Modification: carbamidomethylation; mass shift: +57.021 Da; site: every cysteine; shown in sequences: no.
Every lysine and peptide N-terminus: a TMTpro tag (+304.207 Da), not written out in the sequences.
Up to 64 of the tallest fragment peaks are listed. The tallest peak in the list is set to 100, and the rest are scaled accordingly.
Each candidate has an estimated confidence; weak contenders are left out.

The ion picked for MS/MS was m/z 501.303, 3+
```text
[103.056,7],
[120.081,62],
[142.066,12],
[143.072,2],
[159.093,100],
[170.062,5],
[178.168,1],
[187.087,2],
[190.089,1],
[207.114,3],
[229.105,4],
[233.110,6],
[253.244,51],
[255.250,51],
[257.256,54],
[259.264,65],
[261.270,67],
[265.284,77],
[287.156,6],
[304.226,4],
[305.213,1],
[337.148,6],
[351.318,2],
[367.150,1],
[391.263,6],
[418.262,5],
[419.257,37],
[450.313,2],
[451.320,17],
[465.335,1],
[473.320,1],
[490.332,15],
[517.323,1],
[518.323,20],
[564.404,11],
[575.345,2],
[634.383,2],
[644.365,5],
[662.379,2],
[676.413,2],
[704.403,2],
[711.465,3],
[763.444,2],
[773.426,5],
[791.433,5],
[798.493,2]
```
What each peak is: 451.320 y1 +K | 564.404 y2 +L | 711.465 y3 +F | 798.493 y4 +S | 419.257 b1 +N | 518.323 b2 +V | 704.403 b3 +W | 791.433 b4 +S | 773.426 b4-18 | 391.263 a1 | 490.332 a2 | 676.413 a3 | 763.444 a4 | 120.081 immonium F | 159.093 immonium W | 305.213 whole tag
Match: NVWSFLK
P(correct): 99%
Other candidates: none found
Modified residues: only the fixed ones
Bond coverage: 6 of 6
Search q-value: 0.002
Order taken from the database: none

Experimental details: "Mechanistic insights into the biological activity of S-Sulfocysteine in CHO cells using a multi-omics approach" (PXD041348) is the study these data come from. The sample was prepared from Cricetulus griseus. Digestion of the proteins employed trypsin. The instrument in this experiment was timsTOF Pro.